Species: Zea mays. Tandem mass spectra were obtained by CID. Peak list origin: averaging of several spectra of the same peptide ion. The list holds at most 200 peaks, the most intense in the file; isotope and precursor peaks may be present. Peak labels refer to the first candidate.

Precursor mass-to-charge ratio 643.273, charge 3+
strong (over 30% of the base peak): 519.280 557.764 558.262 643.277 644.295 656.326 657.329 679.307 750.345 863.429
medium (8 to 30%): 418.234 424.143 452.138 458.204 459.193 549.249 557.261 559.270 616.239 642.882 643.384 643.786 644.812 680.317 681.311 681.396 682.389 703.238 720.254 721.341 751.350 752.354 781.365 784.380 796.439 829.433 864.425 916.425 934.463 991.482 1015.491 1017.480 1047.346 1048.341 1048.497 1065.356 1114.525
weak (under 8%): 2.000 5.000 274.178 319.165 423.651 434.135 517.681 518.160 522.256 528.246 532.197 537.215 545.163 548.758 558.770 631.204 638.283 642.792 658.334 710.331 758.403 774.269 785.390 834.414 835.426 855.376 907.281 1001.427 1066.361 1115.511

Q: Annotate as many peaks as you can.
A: y3 +SGR at 319.165, y4 +V at 418.234, y5 +T at 519.280, y6 +C[+57.0215] at 679.307, y7 +A at 750.345, y8 +L at 863.429, y9 +A at 934.463, y10 +G at 991.482, y11 +G at 1048.497, b7 at 720.254, b11 at 1065.356, b11-H2O at 1047.346, y6 13C at 680.317, y7 13C at 751.350, y7 13C2 at 752.354, y8 13C at 864.425, b11-H2O 13C at 1048.341, b11 13C at 1066.361

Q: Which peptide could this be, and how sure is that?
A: GTC[+57.0215]QTGDC[+57.0215]GGALAC[+57.0215]TVSGR
Confidence: 99%

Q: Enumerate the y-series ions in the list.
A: y3, y4, y5, y6, y7, y8, y9, y10 and y11.

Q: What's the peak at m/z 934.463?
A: What appears at m/z 934.463 is y9, namely the last 9 residues (ALACTVSGR), charge 1+.